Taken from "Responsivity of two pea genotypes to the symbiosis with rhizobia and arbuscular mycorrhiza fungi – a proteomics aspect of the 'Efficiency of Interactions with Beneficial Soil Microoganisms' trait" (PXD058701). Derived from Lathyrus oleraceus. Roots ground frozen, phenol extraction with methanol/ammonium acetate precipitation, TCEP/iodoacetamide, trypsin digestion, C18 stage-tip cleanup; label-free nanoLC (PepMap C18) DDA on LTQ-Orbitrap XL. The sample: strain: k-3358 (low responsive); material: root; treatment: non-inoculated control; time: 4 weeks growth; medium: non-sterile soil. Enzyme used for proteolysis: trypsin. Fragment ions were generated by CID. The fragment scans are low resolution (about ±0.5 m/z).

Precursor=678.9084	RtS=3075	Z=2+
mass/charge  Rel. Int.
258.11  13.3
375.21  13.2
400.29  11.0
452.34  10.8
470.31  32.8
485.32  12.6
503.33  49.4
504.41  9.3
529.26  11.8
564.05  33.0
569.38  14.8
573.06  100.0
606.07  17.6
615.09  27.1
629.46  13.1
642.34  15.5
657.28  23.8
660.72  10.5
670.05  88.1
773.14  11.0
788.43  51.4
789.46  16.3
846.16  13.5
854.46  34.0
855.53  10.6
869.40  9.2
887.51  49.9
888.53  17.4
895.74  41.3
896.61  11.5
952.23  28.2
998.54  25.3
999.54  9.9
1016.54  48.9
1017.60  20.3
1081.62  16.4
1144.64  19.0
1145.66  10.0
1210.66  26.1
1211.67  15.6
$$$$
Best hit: VIKEVLGDKVEK, high, 99%
Modified residues: none
Chemical formula: C61H109N15O19
Monoisotopic mass: 1355.8024 Da
Precursor mass error: -0.1 ppm
Explained intensity: 81%
Backbone bonds with an ion: 9 of 11
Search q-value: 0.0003
Marked peaks: 258.11 is y2-H2O, 375.21 is y3, 452.34 is b4-H2O, 470.31 is b4, 485.32 is y4-H2O, 503.33 is y4, 504.41 is y4 isotope, 564.05 is y10-H2O++, 569.38 is b5, 573.06 is y10++, 606.07 is b11++, 629.46 is y11++, 657.28 is y6-H2O, 670.05 is parent-H2O++, 788.43 is y7, 789.46 is y7 isotope, 854.46 is b8, 855.53 is b8 isotope, 869.40 is y8-H2O, 887.51 is y8, 888.53 is y8 isotope, 998.54 is y9-H2O, 1016.54 is y9, 1017.60 is y9 isotope, 1081.62 is b10, 1144.64 is y10, 1145.66 is y10 isotope, 1210.66 is b11, 1211.67 is b11 isotope